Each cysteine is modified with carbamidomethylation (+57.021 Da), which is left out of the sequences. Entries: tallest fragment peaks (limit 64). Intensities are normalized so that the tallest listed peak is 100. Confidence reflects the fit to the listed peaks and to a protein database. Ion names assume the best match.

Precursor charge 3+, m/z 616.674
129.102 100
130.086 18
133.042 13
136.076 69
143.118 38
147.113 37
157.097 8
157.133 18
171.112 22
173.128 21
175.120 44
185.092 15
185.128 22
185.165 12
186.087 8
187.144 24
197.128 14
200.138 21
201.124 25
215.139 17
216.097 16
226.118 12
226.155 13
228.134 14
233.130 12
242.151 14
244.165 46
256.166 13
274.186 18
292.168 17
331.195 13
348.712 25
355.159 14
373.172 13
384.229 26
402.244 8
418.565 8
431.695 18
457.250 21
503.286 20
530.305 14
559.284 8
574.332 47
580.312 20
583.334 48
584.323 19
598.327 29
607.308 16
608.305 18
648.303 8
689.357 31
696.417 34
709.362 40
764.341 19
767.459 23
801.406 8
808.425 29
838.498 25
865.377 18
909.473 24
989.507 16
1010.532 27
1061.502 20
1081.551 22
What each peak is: y1-H2O+ (129.10), y1-NH3+ (130.09), imm(Y) (136.08), y1+ (147.11), int. IAA (256.17), b5++ (292.17), b6++ (348.71), b7++ (384.23), y4+ (580.31), b5+ (583.33), b6+ (696.42), y5+ (709.36), b7+ (767.46), y6+ (808.43), b8+ (838.50), y7+ (909.47), y8+ (1010.53), y9+ (1081.55)
Suggested sequence: RVNVNIAATTVENYRK (confidence 99%)
Modifications: none
Elemental formula: C79H134N26O25
Calculated monoisotopic mass: 1847.0013 Da
Share of listed intensity explained: 41%
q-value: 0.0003
Residues whose order the peaks leave open: R1-N5, N13-R15

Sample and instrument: Proteolysis was carried out with trypsin.